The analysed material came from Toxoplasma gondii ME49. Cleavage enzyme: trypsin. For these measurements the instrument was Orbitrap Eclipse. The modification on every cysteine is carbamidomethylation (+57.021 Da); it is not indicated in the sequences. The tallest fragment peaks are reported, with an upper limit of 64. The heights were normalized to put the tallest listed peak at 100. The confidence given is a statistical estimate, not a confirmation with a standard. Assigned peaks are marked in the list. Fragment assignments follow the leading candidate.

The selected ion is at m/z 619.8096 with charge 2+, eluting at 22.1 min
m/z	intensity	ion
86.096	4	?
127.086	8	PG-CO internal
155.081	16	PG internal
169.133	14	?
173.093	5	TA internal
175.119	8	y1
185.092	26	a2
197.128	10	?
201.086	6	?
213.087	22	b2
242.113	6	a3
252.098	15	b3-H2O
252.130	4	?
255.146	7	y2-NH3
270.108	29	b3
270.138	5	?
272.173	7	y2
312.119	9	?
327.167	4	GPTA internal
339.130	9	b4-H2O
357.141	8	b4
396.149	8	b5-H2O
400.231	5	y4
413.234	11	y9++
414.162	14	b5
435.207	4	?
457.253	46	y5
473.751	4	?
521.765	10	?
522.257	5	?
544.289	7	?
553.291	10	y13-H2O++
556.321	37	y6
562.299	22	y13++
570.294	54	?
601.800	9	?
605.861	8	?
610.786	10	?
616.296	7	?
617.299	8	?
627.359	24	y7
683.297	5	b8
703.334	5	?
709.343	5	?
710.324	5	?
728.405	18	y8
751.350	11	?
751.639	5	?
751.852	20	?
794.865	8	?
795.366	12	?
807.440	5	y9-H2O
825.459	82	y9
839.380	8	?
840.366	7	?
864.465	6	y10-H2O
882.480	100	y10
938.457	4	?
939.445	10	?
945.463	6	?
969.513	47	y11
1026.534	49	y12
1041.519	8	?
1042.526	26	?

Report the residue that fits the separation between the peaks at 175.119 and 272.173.
The gap comes to 97.054. The residue that fits is proline (P), residue mass 97.053.

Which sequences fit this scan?
DPGSGPTAVGGAPR [almost certain]

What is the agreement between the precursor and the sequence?
Calculated m/z 619.8098 implies an error of -0.4 ppm.

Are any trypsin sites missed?
No site was missed.

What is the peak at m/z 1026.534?
m/z 1026.534 is identified as y12, representing the last 12 residues (GSGPTAVGGAPR), charge 1+.

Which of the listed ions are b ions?
b2, b3, b4, b5 and b8.